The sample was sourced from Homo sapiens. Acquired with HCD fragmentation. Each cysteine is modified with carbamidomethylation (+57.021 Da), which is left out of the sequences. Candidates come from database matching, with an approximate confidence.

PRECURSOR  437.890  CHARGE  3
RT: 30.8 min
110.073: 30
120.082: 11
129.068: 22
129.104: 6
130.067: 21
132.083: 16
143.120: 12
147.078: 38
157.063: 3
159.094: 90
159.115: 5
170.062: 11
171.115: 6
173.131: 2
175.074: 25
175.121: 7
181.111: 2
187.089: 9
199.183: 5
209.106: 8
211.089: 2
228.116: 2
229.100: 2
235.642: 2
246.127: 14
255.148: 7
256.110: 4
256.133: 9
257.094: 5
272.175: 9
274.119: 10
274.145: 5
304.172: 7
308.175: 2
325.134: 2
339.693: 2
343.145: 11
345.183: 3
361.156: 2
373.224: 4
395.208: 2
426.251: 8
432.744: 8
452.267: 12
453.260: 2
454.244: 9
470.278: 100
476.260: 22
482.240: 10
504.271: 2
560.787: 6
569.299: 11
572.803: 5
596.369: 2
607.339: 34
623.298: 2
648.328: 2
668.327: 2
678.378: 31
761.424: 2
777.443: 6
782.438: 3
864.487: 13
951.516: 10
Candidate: SSWSSVAHPTPR
Probability correct: 0.99
Mods: none; Formula: C57H86N18O18; Theoretical neutral mass: 1310.6367 Da; Share of listed intensity explained: 73%; Protein: Proto-oncogene c-Rel (REL, Q04864); Protein's organism: Homo sapiens; Measured neutral mass: 1310.648 Da
Ion assignments:
- y1, 175.12
- y2, 272.18
- y3, 373.22
- y4, 470.28
- y4²⁺, 235.64
- y5, 607.34
- y5²⁺, 304.17
- y6, 678.38
- y6²⁺, 339.69
- y7, 777.44
- y8, 864.49
- y8²⁺, 432.74
- y9, 951.52
- y9²⁺, 476.26
- y10²⁺, 569.30
- b2, 175.07
- b3, 361.16
- y2-NH3, 255.15
- y4-H2O, 452.27
- y10-NH3²⁺, 560.79
- b2-H2O, 157.06
- b3-H2O, 343.15
- a2, 147.08
- internal VA-CO, 143.12
- internal VA, 171.12
- internal AH-CO, 181.11
- internal AH, 209.11
- internal SSV-H2O, 256.13
- internal SSV, 274.15
- internal VAH, 308.18
- internal SSVA, 345.18
- internal SVAH, 395.21
- Imm-H, 110.07
- Imm-W, 159.09